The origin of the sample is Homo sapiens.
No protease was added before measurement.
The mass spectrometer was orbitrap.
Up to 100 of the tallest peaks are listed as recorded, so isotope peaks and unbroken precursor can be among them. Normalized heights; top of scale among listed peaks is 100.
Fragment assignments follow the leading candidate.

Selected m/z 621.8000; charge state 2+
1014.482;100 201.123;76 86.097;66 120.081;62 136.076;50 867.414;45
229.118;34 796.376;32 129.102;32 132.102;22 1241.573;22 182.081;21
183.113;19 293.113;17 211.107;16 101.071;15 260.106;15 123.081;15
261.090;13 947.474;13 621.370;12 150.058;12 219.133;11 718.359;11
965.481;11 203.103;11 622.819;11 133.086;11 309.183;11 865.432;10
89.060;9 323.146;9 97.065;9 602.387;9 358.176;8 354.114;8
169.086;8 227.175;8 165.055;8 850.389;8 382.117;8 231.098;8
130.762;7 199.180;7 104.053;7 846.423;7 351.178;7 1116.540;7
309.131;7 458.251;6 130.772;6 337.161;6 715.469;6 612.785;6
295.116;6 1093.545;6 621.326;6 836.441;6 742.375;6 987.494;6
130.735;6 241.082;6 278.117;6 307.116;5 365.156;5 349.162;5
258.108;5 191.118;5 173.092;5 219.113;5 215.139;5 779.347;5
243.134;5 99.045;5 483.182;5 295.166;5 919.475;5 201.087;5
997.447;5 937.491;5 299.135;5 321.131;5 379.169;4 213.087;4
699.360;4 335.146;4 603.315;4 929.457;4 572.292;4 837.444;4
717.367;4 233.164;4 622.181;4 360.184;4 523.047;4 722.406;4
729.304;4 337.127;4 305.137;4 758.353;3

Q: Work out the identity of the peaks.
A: 150.058: y1, 278.117: y2, 796.376: y6, 867.414: y7, 1014.482: y8, 229.118: b2, 717.367: b6, 965.481: b8, 1093.545: b9, 260.106: y2-H2O, 261.090: y2-NH3, 779.347: y6-NH3, 850.389: y7-NH3, 997.447: y8-NH3, 211.107: b2-H2O, 358.176: b3-H2O, 699.360: b6-H2O, 846.423: b7-H2O, 947.474: b8-H2O, 201.123: a2, 937.491: a8, 191.118: int(FA-CO), 219.113: int(FA), 101.071: Q immonium, 104.053: M immonium, 120.081: F immonium

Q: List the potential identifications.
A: EVFANRFTQM (99%)

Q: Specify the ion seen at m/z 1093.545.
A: Assignment for m/z 1093.545: b9, i.e. the first 9 residues (EVFANRFTQ), charge 1+.

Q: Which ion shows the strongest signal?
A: mz=1014.482; ion=y8; description=the last 8 residues (FANRFTQM), charge 1+

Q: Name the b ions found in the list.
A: b2, b6, b8 and b9.